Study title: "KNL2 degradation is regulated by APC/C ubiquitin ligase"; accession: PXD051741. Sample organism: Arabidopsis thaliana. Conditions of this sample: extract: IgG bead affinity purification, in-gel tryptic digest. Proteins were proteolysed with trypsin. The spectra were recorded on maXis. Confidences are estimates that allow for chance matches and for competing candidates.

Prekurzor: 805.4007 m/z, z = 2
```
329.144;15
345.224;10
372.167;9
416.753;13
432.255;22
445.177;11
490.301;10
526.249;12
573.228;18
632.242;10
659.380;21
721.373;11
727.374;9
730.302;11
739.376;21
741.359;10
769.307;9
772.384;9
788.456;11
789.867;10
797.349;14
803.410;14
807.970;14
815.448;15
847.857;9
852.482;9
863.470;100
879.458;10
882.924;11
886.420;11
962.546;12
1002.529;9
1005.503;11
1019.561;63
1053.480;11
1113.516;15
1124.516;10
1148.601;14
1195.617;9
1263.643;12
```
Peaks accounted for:
345.22 → y(3)
432.26 → y(4)
573.23 → b(5)-18
659.38 → y(6)
730.30 → b(7)-17
863.47 → y(8)
962.55 → y(9)
1002.53 → y(10)-17
1019.56 → y(10)
1148.60 → y(11)
Sequence: EAFNEGVGFNISGLR 0.99
Modified residues: none
Chemical formula: C71H108N20O23
Calculated mass: 1608.7896 Da
Bonds covered: 7 of 14
Order not shown by the fragments: E1-N4, G8-F9, N10-I11, G13-R15